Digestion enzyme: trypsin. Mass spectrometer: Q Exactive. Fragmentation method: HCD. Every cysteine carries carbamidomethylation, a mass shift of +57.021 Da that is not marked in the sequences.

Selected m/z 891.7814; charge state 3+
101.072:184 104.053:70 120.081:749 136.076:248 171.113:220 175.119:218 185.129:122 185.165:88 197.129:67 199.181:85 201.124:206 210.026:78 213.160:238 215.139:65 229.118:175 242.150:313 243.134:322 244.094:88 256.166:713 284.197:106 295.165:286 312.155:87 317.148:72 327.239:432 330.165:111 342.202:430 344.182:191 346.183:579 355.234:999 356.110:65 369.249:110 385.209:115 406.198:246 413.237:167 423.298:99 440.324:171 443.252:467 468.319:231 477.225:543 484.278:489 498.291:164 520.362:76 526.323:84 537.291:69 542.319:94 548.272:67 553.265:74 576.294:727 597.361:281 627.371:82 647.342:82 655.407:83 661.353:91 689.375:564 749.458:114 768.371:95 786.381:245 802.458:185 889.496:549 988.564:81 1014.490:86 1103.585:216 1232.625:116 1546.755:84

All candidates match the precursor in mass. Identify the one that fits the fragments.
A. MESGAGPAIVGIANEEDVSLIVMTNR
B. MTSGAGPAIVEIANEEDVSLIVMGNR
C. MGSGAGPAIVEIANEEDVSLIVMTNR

The answer is MTSGAGPAIVEIANEEDVSLIVMGNR, option B. The counts of b and y ions that match are 1 for A, 13 for B and 1 for C.

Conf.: firm, 99%
Ion assignments:
M immonium 104.053
y(1) 175.119
int AIV 284.197
int TSGA 317.148
int IVE 342.202
y(3) 346.183
int AIVE 413.237
y(4) 477.225
y(5) 576.294
y(6) 689.375
b(9)-H2O 768.371
b(9) 786.381
y(7) 802.458
y(8) 889.496
y(9) 988.564
b(11) 1014.490
y(10) 1103.585
y(11) 1232.625
y(14) 1546.755